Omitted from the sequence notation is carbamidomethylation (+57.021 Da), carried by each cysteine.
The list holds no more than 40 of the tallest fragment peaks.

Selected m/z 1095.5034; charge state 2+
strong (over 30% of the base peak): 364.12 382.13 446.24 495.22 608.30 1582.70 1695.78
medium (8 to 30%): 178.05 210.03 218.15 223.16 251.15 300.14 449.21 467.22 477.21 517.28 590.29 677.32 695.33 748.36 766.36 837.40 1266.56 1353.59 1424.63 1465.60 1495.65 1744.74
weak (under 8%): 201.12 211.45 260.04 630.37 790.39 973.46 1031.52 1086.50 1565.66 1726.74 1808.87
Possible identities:
#1 EDHIISAASCTTNCLAPMAK: 99%
Modified residues: only the fixed ones | Chemical formula: C89H148N26O32S3 | Calculated mass: 2188.9915 Da | Cleavages seen: 13 of 19 | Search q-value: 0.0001 | Observed mass: 2188.992 Da | Residues the ladder does not order: E1-D2, C10-N13, P17-M18, A19-K20
Peak identities: y2 218.15; y4 446.24; y5 517.28; y6 630.37; y7 790.39; y11 1266.56; y12 1353.59; y13 1424.63; y14 1495.65; y15 1582.70; y16 1695.78; y17 1808.87; y18 2+ 973.46; b3 382.13; b4 495.22; b5 608.30; b6 695.33; b7 766.36; b8 837.40; b16 1744.74; y2-NH3 201.12; y15-NH3 1565.66; b3-H2O 364.12; b4-H2O 477.21; b5-H2O 590.29; b6-H2O 677.32; b7-H2O 748.36; b16-H2O 1726.74; a4 467.22; prec-H2O 2+ 1086.50; internal HI-CO 223.16; internal HI 251.15; internal APM 300.14

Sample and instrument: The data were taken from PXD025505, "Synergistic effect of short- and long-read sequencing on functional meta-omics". Experimental condition: organism: human gut metagenome; material: feces; clinical group: healthy; extract: protein fraction from sequential DNA/RNA/protein extraction, in-gel tryptic digest. Digested with trypsin. The mass spectrometer was Q Exactive HF.